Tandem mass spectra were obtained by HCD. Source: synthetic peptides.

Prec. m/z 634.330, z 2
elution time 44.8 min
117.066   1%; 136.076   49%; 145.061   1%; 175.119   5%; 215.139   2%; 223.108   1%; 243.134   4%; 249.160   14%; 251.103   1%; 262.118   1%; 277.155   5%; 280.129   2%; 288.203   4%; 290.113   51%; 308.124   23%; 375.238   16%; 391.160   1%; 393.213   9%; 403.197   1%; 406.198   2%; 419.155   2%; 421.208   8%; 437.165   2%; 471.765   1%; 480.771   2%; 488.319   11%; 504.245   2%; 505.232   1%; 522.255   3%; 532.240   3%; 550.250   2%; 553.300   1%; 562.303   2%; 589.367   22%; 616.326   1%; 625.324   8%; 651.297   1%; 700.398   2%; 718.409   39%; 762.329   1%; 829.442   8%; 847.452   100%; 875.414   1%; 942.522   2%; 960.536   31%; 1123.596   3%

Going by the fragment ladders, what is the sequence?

Precursor at m/z 634.330 and 2+, hence neutral mass 1266.645 Da.

y ions read from the C-terminal end; the starting point is water plus a proton (19.018):
y1 175.119: +156.101 = R
y2 288.203: +113.084 = L/I
y3 375.238: +87.035 = S
y4 488.319: +113.081 = L/I
y5 589.367: +101.048 = T
y6 718.409: +129.042 = E
y7 847.452: +129.043 = E
y8 960.536: +113.084 = L/I
y9 1123.596: +163.060 = Y
Gap between the last y ion and the whole peptide (MH+): 144.06 = tentatively G + S, order unknown

Reading the b ions from the N-terminus, with a proton (1.007) as the start:
b2 145.061: +144.054 = tentatively G + S, order unknown
b3 308.124: +163.063 = Y
b4 421.208: +113.084 = L/I
b5 550.250: +129.042 = E

Combined: [144.054]YLEETLSLR. These steps give only the mass of each gap. Each L may be isoleucine.

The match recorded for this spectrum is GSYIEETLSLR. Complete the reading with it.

144.054: GS, 144.053 by calculation
Total: 1266.646 Da calculated, 1266.645 Da from the precursor.

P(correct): 0.99
Identified fragments:
ion	m/z
a2+	117.066
imm(Y)	136.076
b2+	145.061
y1+	175.119
internal TL	215.139
internal SY-CO	223.108
internal IE	243.134
internal YI-CO	249.160
internal SY	251.103
internal YI	277.155
a3+	280.129
y2+	288.203
b3-H2O+	290.113
b3+	308.124
y3+	375.238
a4+	393.213
b4-H2O+	403.197
internal YIE	406.198
b4+	421.208
y8-H2O++	471.765
y8++	480.771
y4+	488.319
a5+	522.255
b5-H2O+	532.240
b5+	550.250
y9-H2O++	553.300
y9++	562.303
y5+	589.367
prec-H2O++	625.324
y6-H2O+	700.398
y6+	718.409
b7-H2O+	762.329
y7-H2O+	829.442
y7+	847.452
b8-H2O+	875.414
y8-H2O+	942.522
y8+	960.536
y9+	1123.596